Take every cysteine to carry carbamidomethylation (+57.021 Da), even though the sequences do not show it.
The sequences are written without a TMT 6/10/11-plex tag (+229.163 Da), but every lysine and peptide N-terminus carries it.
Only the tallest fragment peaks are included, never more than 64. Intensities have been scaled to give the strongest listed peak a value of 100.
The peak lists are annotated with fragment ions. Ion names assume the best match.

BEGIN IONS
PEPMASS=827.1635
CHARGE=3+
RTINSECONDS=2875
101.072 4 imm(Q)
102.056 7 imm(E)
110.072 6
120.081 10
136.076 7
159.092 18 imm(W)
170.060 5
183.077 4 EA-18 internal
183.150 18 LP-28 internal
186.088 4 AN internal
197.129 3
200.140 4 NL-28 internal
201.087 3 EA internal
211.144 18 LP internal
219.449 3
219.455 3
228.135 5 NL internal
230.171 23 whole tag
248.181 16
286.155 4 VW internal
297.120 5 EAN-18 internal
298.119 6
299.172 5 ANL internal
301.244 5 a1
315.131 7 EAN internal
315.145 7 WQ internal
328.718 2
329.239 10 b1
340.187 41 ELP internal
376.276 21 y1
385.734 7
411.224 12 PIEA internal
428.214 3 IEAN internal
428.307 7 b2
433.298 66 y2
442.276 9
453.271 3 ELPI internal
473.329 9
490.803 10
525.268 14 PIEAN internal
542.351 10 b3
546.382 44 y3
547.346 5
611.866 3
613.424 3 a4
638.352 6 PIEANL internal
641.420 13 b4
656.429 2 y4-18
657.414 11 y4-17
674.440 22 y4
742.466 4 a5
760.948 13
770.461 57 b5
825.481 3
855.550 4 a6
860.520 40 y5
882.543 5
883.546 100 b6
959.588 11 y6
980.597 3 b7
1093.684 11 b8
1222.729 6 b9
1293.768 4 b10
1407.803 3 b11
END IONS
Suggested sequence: VVNVELPIEANLVWQLGK
Reliability: near certain, 99%
Next best: n/a
Mods: only the fixed ones | Intensity explained: 84% | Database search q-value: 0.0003 | Organism: Homo sapiens | Order taken from the database: none

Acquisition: The analysed material came from Homo sapiens. Peptides were produced with trypsin as the protease. Fragmentation | HCD.